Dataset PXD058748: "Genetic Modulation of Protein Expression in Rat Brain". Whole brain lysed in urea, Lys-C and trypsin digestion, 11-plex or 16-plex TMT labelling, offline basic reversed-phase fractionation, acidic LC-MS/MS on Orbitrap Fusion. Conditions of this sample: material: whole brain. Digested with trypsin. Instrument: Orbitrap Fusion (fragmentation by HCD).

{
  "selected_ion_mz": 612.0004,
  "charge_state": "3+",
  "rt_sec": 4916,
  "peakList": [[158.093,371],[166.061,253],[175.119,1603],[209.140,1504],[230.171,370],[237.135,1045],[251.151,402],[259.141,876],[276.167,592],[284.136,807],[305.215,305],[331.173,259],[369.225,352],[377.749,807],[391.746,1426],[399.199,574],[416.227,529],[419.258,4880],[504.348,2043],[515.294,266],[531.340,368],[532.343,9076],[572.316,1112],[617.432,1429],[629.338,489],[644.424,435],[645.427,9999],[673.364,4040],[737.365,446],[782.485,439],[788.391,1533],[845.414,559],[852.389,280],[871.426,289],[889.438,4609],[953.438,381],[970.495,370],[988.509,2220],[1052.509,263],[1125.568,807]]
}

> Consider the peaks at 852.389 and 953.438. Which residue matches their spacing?
The interval measures 101.049 and matches threonine (T), residue mass 101.048.

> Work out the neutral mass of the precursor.
1832.979 Da, found by subtracting 1.00728 from the m/z and multiplying the difference by 3.

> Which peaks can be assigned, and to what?
175.119 (y1 +R), 276.167 (y2 +T), 737.365 (y7), 852.389 (y8 +D), 953.438 (y9 +T), 1052.509 (y10 +V), 419.258 (b1 +[TMTpro]-N), 532.343 (b2 +L), 645.427 (b3 +L), 782.485 (b4 +H), 391.746 (b4(2+)), 158.093 (y1-17), 259.141 (y2-17), 416.227 (y4-64), 515.294 (y5-64), 572.316 (y6-64), 673.364 (y7-64), 788.391 (y8-64), 889.438 (y9-64), 988.509 (y10-64), 1125.568 (y11-64), 504.348 (a2), 617.432 (a3), 209.140 (HV-28 internal), 237.135 (HV internal), 251.151 (LH internal), 305.215 (intact tag)

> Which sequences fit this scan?
[TMTpro]-NLLHVTDTGVGM[Oxidation]TR [99%]

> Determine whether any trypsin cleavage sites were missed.
No missed sites.